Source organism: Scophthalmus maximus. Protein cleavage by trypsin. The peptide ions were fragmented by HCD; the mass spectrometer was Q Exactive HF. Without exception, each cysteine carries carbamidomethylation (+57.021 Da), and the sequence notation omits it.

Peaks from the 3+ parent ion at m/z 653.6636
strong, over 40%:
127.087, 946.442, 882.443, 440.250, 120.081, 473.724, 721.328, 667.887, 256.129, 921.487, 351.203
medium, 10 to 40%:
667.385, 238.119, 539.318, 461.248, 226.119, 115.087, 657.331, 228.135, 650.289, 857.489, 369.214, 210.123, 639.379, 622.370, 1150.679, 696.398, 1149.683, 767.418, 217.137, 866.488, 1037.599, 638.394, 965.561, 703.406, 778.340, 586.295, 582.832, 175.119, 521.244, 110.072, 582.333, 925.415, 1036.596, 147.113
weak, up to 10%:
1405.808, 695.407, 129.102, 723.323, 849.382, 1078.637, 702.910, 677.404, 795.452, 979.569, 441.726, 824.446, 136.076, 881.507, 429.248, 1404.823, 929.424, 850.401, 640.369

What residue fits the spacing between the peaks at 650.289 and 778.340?
The interval measures 128.051 and matches glutamine (Q), residue mass 128.059.

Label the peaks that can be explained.
147.113 (y1) | 677.404 (y6) | 824.446 (y7) | 921.487 (y8) | 461.248 (y8²⁺) | 521.244 (b4) | 650.289 (b5) | 778.340 (b6) | 925.415 (b7) | 129.102 (y1-H2O) | 857.489 (y8-CH4SO) | 429.248 (y8-CH4SO²⁺) | 217.137 (a2) | 120.081 (immonium F)

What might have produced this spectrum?
#1 MLEFEQFLPM(ox)FQAIAK, secure, 99%

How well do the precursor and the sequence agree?
Calc. m/z 653.6633, error +0.4 ppm.

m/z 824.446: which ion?
m/z 824.446: y7, the last 7 residues (MFQAIAK), charge 1+.

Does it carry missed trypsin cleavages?
Missed cleavages: none.

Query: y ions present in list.
y1, y6, y7 and y8.